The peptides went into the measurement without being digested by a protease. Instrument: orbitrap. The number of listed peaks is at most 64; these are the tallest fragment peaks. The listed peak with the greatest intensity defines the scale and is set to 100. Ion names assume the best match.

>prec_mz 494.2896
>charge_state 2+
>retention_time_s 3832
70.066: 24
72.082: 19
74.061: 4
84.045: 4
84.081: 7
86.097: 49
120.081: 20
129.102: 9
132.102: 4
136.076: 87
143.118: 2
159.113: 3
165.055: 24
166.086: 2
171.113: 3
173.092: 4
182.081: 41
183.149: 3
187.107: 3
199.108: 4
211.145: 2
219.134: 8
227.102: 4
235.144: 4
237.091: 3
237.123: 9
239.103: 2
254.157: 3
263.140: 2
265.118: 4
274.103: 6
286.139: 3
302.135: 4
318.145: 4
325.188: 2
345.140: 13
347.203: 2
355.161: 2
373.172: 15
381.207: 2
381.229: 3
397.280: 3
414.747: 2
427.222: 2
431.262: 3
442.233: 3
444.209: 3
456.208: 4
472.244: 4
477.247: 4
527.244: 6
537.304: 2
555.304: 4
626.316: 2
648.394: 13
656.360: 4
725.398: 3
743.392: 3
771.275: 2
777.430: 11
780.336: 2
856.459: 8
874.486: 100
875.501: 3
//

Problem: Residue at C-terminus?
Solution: Leucine or isoleucine, symbol L/I.

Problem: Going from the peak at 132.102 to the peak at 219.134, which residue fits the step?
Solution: Peak-to-peak difference 87.032; matches serine (S), residue mass 87.032.

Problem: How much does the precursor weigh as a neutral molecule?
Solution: Result 986.565 Da; calc: (m/z − 1.00728) × 2.

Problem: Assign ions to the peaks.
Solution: 132.102 (y1 +L), 219.134 (y2 +S), 648.394 (y6), 777.430 (y7 +E), 874.486 (y8 +P), 211.145 (b2 +IP), 427.222 (b4 +ES), 537.304 (b5-H2O), 183.149 (a2), 442.233 (internal PESK), 656.360 (internal PESKLT), 70.066 (Imm-P), 74.061 (Imm-T), 84.045 (Imm-E-H2O), 84.081 (Imm-K-NH3), 86.097 (Imm-L/I)

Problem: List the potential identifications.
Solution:
1) IPESKLTSL | confident

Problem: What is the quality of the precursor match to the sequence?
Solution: Computed m/z 494.2897, giving -0.2 ppm error.

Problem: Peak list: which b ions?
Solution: b2 and b4.

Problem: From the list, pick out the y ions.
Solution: y1, y2, y6, y7 and y8.

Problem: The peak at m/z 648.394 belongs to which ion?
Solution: The peak at m/z 648.394 is assigned to y6, which represents the last 6 residues (SKLTSL), charge 1+.